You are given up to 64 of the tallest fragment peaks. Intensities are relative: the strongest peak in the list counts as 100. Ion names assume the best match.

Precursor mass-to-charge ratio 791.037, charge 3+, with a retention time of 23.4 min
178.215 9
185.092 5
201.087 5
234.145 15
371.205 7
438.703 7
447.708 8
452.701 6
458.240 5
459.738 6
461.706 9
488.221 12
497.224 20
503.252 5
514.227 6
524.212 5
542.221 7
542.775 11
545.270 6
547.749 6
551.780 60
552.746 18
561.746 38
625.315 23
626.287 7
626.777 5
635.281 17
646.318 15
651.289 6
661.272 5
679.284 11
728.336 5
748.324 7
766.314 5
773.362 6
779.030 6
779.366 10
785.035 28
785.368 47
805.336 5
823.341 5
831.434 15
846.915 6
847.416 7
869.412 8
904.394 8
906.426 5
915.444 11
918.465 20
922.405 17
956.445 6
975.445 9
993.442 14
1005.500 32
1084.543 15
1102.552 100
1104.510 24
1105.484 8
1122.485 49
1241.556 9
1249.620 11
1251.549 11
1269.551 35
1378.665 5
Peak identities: 185.092 -> int. PS, 201.087 -> int. AE, 234.145 -> y2, 371.205 -> y3, 452.701 -> b9-18^2, 458.240 -> y4, 459.738 -> y9^2, 461.706 -> b9^2, 488.221 -> b10-18^2, 497.224 -> b10^2, 503.252 -> y10^2, 514.227 -> a5, 524.212 -> b5-18, 542.221 -> b5, 542.775 -> y11-18^2, 545.270 -> y5, 551.780 -> y11^2, 552.746 -> b11-18^2, 561.746 -> b11^2, 625.315 -> y12^2, 635.281 -> b12^2, 646.318 -> y6, 651.289 -> a6, 661.272 -> b6-18, 679.284 -> b6, 766.314 -> b7, 785.035 -> parent-18^3, 785.368 -> parent-17^3, 823.341 -> b8, 831.434 -> y8, 846.915 -> y17^2, 847.416 -> y17^2 13C, 904.394 -> b9-18, 915.444 -> y18^2, 918.465 -> y9, 922.405 -> b9, 993.442 -> b10, 1005.500 -> y10, 1084.543 -> y11-18, 1102.552 -> y11, 1122.485 -> b11, 1241.556 -> a12, 1249.620 -> y12, 1251.549 -> b12-18, 1269.551 -> b12, 1378.665 -> y13
Assignment: ETSSHHSGVAEFPSSGKTSSHSK, very strong
Modifications: none
Molecular formula: C98H151N31O38
Theoretical neutral mass: 2370.0836 Da
Cleavages seen: 16 of 22
Measured neutral mass: 2370.089 Da

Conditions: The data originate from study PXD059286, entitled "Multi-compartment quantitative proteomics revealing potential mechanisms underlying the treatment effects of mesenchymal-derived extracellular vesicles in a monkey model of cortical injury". Organism of origin: Macaca mulatta. Experimental condition: material: depleted plasma; health: cortical injury of primary motor cortex; time: 14 days after injury (before second infusion). Digested with trypsin. Mass spectrometer Orbitrap Fusion Lumos, fragmentation HCD.